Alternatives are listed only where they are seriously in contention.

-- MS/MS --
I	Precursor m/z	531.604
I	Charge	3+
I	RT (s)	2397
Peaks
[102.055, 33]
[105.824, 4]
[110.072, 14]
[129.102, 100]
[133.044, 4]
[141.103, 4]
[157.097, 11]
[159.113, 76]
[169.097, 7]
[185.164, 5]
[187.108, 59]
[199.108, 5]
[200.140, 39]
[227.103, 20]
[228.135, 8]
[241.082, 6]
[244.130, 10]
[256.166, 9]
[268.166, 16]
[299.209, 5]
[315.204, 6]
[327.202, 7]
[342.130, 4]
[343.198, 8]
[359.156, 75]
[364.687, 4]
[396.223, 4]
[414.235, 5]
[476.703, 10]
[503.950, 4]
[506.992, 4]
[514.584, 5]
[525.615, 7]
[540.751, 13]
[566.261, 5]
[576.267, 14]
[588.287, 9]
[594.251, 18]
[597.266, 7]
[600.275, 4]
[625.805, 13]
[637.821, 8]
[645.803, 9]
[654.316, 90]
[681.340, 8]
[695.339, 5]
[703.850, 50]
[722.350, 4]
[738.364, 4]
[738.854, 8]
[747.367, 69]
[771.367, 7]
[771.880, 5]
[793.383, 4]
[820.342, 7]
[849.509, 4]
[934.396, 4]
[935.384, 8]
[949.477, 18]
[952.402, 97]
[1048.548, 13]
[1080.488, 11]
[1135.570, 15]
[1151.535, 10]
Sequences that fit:
#1 VSVGVAKPEETHPEN - secure
Modified residues: none; Chemical formula: C68H109N19O25; Intensity explained: 85%; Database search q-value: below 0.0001; Precursor neutral mass: 1591.790 Da; Order taken from the database: P8-E10, T11-H12, P13-N15
Matched peaks:
y3 359.156
y5 597.266
y8 952.402
y8²⁺ 476.703
y9 1080.488
y9²⁺ 540.751
y10 1151.535
y10²⁺ 576.267
y11²⁺ 625.805
y12²⁺ 654.316
y13²⁺ 703.850
y14²⁺ 747.367
b2 187.108
b4 343.198
y3-NH3 342.130
y8-H2O 934.396
y8-NH3 935.384
y12-NH3²⁺ 645.803
y13-NH3²⁺ 695.339
y14-H2O²⁺ 738.364
y14-NH3²⁺ 738.854
b2-H2O 169.097
b3-H2O 268.166
a2 159.113
a4 315.204
int. VG-CO 129.102
int. VG 157.097
int. PE-CO 199.108
int. AK 200.140
int. PE 227.103
int. GVA 228.135
int. SVG 244.130
int. VGV 256.166
int. VAK 299.209
int. VGVA 327.202
int. PEETH 594.251
immonium E 102.055
immonium H 110.072

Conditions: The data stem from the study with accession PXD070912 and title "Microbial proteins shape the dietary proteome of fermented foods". The proteins were cleaved with trypsin. The instrument was Orbitrap Exploris 480, and the fragmentation method was HCD.